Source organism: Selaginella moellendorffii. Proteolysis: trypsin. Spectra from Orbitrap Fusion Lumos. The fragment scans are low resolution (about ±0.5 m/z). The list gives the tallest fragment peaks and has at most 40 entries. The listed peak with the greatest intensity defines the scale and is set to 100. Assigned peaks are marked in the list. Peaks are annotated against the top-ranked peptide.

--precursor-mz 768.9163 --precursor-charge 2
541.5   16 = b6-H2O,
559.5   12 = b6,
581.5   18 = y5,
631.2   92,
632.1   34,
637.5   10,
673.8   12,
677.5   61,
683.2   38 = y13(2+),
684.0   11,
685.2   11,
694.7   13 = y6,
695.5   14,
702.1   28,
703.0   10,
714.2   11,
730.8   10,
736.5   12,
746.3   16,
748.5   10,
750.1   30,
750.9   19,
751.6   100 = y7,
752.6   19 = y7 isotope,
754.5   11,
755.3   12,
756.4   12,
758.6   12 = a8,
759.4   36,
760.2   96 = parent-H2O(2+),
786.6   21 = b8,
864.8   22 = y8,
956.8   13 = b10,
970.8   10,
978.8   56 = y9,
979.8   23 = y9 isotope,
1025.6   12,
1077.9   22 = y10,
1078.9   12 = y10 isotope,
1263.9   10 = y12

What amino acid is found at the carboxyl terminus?
Lysine (K)

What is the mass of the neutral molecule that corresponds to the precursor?
Neutral mass = 2 × (m/z − 1.00728) = 1535.818 Da.

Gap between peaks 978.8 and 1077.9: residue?
The step is 99.1; valine (V) has residue mass 99.1 and matches it.

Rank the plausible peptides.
{"TATDAVNLGLSLFSK": 0.99}

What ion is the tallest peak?
Ion: y7. m/z: 751.6. Corresponds to the last 7 residues (GLSLFSK), charge 1+.

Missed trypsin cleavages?
No.

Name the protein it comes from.
Uncharacterized protein (SELMODRAFT_162731, D8TBN8), residues 45 to 59; it is shared, with other genes numbering 1.